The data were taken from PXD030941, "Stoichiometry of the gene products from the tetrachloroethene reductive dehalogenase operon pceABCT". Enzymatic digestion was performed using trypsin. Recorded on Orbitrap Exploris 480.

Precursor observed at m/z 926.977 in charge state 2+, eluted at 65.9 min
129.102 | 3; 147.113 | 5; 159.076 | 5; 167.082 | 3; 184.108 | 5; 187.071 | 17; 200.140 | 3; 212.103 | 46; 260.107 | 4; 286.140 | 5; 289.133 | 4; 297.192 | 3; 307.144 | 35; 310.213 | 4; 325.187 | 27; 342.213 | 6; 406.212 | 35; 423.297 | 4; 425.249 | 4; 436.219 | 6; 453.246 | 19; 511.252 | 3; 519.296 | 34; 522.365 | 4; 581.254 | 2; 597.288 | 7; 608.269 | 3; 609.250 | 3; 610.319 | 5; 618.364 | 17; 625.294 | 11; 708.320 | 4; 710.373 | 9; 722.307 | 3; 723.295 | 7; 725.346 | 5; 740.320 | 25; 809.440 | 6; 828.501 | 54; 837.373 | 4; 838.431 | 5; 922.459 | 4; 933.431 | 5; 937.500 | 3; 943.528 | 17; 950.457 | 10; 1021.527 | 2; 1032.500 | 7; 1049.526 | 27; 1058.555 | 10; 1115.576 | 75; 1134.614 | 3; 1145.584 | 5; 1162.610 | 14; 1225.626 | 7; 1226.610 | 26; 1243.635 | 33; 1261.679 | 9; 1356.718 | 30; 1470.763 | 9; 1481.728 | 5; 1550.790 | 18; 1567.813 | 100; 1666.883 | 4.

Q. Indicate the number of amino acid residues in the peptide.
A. Length: 17 residues.

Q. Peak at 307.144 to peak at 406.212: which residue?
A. The residue mass of valine (V) is 99.068, which matches the gap of 99.068.

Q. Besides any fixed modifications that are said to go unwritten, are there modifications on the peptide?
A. Yes. Modification entry: carbamidomethylation on C16.

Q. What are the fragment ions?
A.
y_1+	147.11
y_2+	307.14
y_3+	406.21
y_4+	519.30
y_5+	618.36
y_7+	828.50
y_8+	943.53
y_9+	1058.56
y_10+	1115.58
y_11+	1243.64
y_12+	1356.72
y_13+	1470.76
y_14+	1567.81
y_15+	1666.88
b_2+	187.07
b_3+	286.14
b_6+	610.32
y_1-H2O+	129.10
y_2-H2O+	289.13
y_11-H2O+	1225.63
y_11-NH3+	1226.61
y_14-NH3+	1550.79
a_2+	159.08
internal PN-CO	184.11
internal PN	212.10
internal VC[Carbamidomethyl]	260.11
internal PIV	310.21
internal PNL	325.19
internal PIVI	423.30
internal PNLQ	453.25
internal PIVIV	522.37
internal PNLQGD	625.29

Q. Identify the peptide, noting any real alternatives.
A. DAVPNLQGDDPIVIVC[Carbamidomethyl]K
Estimated probability: 99%

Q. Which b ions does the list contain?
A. b2, b3 and b6.

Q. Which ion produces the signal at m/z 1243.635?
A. m/z 1243.635: y_11+, the last 11 residues (QGDDPIVIVCK), charge 1+.